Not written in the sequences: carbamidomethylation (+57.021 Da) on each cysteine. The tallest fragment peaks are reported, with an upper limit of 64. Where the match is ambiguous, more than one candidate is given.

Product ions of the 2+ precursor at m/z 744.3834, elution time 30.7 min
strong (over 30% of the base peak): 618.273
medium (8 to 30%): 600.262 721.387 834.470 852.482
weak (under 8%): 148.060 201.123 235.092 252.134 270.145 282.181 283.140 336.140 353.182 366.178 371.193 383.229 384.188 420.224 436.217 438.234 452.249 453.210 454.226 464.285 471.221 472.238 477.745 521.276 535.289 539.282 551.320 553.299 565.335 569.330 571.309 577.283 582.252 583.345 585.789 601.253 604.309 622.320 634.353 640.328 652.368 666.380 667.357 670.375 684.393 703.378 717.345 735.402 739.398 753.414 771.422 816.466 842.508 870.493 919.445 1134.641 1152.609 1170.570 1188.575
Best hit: LSVPTATTVPGQTSE - 0.99
Modified residues: none
Formula: C63H106N16O25
Calculated monoisotopic mass: 1486.7515 Da
Precursor mass error: +0.5 ppm
Backbone bonds with an ion: 9 of 14
Species: Ferrimicrobium acidiphilum
Measured neutral mass: 1486.752 Da
Order not shown by the fragments: L1-S2, P4-A6, P10-Q12
Peak labels:
148.060 → y1
235.092 → y2
336.140 → y3
618.273 → y6
717.345 → y7
919.445 → y9
1188.575 → y12
201.123 → b2
569.330 → b6
670.375 → b7
771.422 → b8
870.493 → b9
600.262 → y6-18
601.253 → y6-17
1170.570 → y12-18
282.181 → b3-18
551.320 → b6-18
652.368 → b7-18
753.414 → b8-18
852.482 → b9-18
252.134 → int(PTA-18)
270.145 → int(PTA)
283.140 → int(PGQ)
371.193 → int(PTAT)
384.188 → int(PGQT)
471.221 → int(PGQTS)
472.238 → int(PTATT)
571.309 → int(PTATTV)

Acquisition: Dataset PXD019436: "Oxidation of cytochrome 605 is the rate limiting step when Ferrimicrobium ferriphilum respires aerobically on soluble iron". Sample organism: Ferrimicrobium acidiphilum DSM 19497. Sample details: strain: DSM 19497; material: cells. Cleaved with trypsin. Peptides were fragmented with HCD and the spectra were recorded on Orbitrap Fusion.